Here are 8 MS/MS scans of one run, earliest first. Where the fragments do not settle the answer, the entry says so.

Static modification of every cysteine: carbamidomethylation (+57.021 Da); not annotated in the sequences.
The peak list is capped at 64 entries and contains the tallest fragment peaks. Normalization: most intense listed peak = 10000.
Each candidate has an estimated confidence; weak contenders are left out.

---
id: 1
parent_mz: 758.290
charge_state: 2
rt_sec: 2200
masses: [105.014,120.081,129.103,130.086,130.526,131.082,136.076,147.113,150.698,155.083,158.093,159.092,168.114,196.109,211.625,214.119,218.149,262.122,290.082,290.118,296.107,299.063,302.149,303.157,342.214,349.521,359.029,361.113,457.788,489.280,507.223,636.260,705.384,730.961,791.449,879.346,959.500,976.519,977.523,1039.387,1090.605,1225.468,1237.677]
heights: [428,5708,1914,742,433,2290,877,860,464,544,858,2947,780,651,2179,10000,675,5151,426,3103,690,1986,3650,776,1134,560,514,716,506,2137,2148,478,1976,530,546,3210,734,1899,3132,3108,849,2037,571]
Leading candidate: none found
Precursor neutral mass: 1514.565 Da

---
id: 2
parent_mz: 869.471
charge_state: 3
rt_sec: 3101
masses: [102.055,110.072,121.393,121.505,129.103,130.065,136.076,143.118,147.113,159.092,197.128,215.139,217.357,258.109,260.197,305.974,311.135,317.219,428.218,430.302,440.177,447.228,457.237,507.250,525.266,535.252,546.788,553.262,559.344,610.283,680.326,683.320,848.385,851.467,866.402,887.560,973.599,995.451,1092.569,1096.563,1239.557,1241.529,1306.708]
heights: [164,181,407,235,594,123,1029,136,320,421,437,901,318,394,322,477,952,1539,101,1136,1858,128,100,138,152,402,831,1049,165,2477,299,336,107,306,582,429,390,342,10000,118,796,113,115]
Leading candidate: no peptide assigned
Precursor neutral mass: 2605.391 Da

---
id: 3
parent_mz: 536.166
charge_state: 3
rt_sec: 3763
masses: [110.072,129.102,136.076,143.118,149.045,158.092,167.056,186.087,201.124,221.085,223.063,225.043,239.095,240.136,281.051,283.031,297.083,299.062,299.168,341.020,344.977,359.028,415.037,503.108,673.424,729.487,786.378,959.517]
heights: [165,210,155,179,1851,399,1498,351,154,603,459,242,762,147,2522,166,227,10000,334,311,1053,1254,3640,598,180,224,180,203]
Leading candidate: not identified
Precursor neutral mass: 1605.476 Da

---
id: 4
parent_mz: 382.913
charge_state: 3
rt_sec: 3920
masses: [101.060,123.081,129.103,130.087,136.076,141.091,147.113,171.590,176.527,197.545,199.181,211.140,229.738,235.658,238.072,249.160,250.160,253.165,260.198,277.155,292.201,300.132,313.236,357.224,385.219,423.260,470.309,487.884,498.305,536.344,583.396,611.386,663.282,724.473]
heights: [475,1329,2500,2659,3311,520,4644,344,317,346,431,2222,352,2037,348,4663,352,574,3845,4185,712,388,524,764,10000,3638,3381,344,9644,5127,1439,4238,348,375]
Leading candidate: LRDIILYIK
Posterior probability: 50%
Alternative assignments: LRDIIIYIK (50%)
Precursor neutral mass: 1145.717 Da
Fragment annotation (first sequence): 129.103 y1-H2O, 130.087 y1-NH3, 136.076 immonium Y, 147.113 y1, 249.160 internal-LY-CO, 253.165 b2-NH3, 260.198 y2, 277.155 internal-LY, 357.224 a3, 385.219 b3, 423.260 y3, 470.309 a4, 498.305 b4, 536.344 y4, 583.396 a5, 611.386 b5, 724.473 b6

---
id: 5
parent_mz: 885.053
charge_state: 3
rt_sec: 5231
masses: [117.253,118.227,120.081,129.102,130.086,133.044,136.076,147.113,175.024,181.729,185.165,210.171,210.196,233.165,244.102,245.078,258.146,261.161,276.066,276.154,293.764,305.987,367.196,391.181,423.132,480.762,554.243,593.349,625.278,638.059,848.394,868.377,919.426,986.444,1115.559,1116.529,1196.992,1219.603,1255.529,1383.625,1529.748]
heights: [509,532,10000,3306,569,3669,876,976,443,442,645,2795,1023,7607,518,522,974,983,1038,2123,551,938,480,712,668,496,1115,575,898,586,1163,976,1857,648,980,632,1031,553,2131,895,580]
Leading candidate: FLCDFTEDEIKNCIENAYDEK
Posterior probability: 90%
Formula: C114H169N27O42S2
Precursor neutral mass: 2652.137 Da
Fragment annotation: 120.081 immonium F, 129.102 y1-H2O, 130.086 y1-NH3, 133.044 immonium C(cam), 136.076 immonium Y, 147.113 y1, 233.165 a2, 245.078 internal-ED, 258.146 y2-H2O, 261.161 b2, 276.066 internal-CD, 276.154 y2, 391.181 y3, 423.132 internal-CDF, 554.243 y4, 625.278 y5, 868.377 y7, 1196.992 y19++, 1255.529 y10, 1383.625 y11

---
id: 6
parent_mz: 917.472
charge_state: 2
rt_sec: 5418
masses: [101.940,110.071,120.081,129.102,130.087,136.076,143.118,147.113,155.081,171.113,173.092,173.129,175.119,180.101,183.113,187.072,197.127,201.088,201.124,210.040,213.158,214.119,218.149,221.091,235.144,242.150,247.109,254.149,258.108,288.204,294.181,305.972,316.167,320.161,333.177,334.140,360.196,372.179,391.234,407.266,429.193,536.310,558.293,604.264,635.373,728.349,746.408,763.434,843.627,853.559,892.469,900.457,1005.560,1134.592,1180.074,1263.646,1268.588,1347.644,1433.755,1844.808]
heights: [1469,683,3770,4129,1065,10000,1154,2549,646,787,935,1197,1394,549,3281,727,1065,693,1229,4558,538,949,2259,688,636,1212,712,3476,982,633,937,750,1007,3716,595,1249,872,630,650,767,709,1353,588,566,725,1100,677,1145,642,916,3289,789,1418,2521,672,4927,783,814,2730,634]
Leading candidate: VTAEGIEELEQVEFLK
Posterior probability: 90%
Formula: C82H132N18O29
Precursor neutral mass: 1832.929 Da
Fragment annotation: 120.081 immonium F, 129.102 y1-H2O, 130.087 y1-NH3, 147.113 y1, 173.129 a2, 183.113 b2-H2O, 201.124 b2, 254.149 b3-H2O, 258.108 internal-AEG, 372.179 internal-IEE, 407.266 y3, 536.310 y4, 635.373 y5, 746.408 y6-NH3, 763.434 y6, 892.469 y7, 1005.560 y8, 1134.592 y9, 1263.646 y10, 1433.755 y12

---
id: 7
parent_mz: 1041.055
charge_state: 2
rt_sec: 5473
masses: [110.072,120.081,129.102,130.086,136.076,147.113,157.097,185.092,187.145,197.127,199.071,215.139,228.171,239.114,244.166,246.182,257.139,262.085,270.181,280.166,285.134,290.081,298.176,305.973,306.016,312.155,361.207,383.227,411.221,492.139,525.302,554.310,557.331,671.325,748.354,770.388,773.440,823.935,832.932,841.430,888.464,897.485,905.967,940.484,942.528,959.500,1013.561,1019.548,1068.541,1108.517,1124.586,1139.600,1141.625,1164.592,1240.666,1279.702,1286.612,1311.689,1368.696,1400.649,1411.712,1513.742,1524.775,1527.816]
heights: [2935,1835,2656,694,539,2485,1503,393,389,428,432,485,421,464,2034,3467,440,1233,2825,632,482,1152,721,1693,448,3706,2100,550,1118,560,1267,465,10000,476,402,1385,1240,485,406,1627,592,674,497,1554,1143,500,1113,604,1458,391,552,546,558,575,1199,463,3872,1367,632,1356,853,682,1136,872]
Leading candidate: not identified
Precursor neutral mass: 2080.095 Da

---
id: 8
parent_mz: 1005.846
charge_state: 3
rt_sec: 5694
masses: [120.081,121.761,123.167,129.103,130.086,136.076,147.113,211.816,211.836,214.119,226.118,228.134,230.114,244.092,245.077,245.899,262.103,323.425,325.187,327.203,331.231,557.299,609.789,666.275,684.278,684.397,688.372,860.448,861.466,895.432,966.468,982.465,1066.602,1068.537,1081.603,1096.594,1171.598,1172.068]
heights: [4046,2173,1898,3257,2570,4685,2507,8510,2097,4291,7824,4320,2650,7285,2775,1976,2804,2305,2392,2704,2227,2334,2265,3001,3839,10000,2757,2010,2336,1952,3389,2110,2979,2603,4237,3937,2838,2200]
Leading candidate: unidentified
Precursor neutral mass: 3014.516 Da

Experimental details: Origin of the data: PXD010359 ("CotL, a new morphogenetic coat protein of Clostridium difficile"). The sample originates from Clostridioides difficile 630. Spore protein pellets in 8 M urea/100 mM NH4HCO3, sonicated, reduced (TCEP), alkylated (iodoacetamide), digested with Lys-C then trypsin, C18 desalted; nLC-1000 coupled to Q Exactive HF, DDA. The sample: strain: 630; material: spores; extract: total spore proteins, urea 8 M. Proteins were cut into peptides with trypsin. The measurements used Q Exactive HF as the mass spectrometer and HCD for fragmentation.